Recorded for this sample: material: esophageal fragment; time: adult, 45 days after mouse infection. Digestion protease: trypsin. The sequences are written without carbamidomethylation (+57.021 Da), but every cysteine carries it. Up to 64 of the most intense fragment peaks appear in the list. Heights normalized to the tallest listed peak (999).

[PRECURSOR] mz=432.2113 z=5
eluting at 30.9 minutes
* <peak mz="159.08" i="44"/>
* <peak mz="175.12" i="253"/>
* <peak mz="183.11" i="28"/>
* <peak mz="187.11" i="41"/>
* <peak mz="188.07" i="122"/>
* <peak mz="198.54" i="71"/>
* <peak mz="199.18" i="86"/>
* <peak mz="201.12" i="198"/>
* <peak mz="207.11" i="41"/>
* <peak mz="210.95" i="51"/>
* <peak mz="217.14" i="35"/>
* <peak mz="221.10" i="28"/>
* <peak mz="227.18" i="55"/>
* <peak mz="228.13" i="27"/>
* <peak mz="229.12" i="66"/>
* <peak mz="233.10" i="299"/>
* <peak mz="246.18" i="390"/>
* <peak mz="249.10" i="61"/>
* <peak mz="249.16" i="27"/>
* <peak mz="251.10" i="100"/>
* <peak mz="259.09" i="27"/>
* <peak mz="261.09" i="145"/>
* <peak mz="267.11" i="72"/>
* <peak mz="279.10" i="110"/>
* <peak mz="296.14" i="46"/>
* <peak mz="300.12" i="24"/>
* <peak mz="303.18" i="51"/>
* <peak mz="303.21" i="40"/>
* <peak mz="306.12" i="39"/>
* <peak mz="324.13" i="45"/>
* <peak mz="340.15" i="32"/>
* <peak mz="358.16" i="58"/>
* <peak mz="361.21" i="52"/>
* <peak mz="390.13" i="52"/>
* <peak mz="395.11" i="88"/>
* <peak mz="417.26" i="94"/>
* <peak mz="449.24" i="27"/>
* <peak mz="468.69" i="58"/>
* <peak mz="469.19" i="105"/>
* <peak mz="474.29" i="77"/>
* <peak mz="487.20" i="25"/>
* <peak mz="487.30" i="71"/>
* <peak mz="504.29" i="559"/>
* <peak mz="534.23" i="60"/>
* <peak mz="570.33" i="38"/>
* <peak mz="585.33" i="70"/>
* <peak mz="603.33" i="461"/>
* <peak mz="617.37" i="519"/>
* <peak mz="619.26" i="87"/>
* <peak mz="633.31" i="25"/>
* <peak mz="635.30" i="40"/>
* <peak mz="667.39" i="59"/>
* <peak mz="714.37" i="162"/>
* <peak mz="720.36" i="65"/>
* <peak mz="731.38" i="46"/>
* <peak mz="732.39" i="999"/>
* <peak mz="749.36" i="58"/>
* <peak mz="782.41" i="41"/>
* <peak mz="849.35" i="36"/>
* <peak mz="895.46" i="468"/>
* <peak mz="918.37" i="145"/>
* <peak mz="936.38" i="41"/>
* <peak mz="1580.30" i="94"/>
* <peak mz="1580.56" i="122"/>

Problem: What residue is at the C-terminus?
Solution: R, arginine.

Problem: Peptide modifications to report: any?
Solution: None to report.

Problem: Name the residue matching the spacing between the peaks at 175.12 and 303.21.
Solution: It works out to 128.09, which fits lysine (K) (residue mass 128.09).

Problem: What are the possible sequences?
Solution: {"GTHGEHTESVGGIYDLSNKR": 0.99}

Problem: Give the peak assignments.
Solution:
m/z 159.08: b2
m/z 175.12: y1
m/z 183.11: internal LS-H2O
m/z 187.11: internal SV
m/z 201.12: internal LS
m/z 228.13: internal GGI
m/z 229.12: internal DL
m/z 249.10: internal EH-H2O
m/z 251.10: internal YD-CO
m/z 267.11: internal EH
m/z 279.10: internal YD
m/z 296.14: b3
m/z 303.21: y2
m/z 306.12: internal HGE-H2O
m/z 324.13: internal HGE
m/z 417.26: y3
m/z 468.69: b9++
m/z 504.29: y4
m/z 617.37: y5
m/z 619.26: b6
m/z 849.35: b8
m/z 895.46: y7
m/z 918.37: b9-H2O
m/z 936.38: b9